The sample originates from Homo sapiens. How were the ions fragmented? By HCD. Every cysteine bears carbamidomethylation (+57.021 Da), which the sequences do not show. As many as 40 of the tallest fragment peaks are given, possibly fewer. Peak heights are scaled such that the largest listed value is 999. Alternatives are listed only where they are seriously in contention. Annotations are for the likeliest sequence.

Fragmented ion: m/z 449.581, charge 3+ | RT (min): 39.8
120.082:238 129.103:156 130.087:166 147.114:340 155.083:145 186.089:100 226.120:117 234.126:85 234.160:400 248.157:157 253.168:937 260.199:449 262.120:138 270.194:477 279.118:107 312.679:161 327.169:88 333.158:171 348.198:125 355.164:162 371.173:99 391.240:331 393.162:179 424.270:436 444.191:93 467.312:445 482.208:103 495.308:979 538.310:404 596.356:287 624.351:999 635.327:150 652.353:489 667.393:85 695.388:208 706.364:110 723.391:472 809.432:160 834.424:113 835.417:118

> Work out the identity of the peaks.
[(147.114, "y1"), (260.199, "y2"), (391.240, "y3"), (538.310, "y4"), (652.353, "y5"), (723.391, "y6"), (270.194, "b2"), (424.270, "b4"), (495.308, "b5"), (248.157, "b5²⁺"), (624.351, "b6"), (312.679, "b6²⁺"), (695.388, "b7"), (348.198, "b7²⁺"), (809.432, "b8"), (129.103, "y1-H2O"), (130.087, "y1-NH3"), (635.327, "y5-NH3"), (706.364, "y6-NH3"), (834.424, "y7-H2O"), (253.168, "b2-NH3"), (467.312, "a5"), (596.356, "a6"), (667.393, "a7"), (155.083, "int PG"), (186.089, "int AN"), (226.120, "int PGA"), (234.126, "int NF-CO"), (262.120, "int NF"), (279.118, "int FM"), (333.158, "int ANF"), (355.164, "int PGAE"), (393.162, "int NFM"), (120.082, "immonium F")]

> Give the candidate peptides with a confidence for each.
LRPGAEANFMLK
Estimated probability: 99%
Could also be: n/a

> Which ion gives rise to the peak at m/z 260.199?
Peak at m/z 260.199, assigned y2: the last 2 residues (LK), charge 1+.

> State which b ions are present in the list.
b2, b4, b5, b6, b7 and b8.

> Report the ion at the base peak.
That's b6 at m/z 624.351, in other words the first 6 residues (LRPGAE), charge 1+.